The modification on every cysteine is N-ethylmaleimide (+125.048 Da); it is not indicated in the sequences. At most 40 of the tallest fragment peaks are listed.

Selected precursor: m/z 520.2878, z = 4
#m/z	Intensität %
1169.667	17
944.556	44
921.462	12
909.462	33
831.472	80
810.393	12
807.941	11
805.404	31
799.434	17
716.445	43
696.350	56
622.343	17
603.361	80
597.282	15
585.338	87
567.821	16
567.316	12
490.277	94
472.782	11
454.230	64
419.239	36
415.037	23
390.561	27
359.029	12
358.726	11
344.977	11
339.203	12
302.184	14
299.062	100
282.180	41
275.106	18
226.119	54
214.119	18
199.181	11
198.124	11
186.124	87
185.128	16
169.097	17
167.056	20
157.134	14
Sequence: NVM(ox)IQHAVPQIDILAHPR(+10)
Confidence: 98%
Next best: n/a
Modified residues: oxidation on M3 and a heavy SILAC label on R18 | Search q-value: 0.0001 | Protein's organism: Drosophila melanogaster
Matched peaks: 185.128 = y1, 186.124 = a2, 198.124 = int. PQ-CO, 214.119 = b2, 226.119 = int. PQ, 282.180 = y2, 302.184 = y5²⁺, 339.203 = int. PQI, 358.726 = y6²⁺, 390.561 = y10³⁺, 419.239 = y3, 454.230 = int. PQID, 472.782 = y8²⁺, 490.277 = y4, 567.316 = int. PQIDI, 585.338 = y10²⁺, 603.361 = y5, 622.343 = y16³⁺, 716.445 = y6, 810.393 = b7, 831.472 = y7, 909.462 = b8, 944.556 = y8, 1169.667 = y10

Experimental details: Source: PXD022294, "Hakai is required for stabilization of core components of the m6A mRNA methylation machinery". The sample was sourced from Drosophila melanogaster. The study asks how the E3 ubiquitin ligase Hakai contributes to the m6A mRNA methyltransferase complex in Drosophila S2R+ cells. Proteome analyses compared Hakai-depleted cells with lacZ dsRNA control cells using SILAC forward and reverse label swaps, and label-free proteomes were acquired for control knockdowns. Sample conditions: strain: S2R+; material: cells; silac mix: Hakai knockdown (heavy) vs lacZ control knockdown (light), forward. Proteins were subjected to digestion with trypsin. Instrument and fragmentation method: Q Exactive Plus, HCD.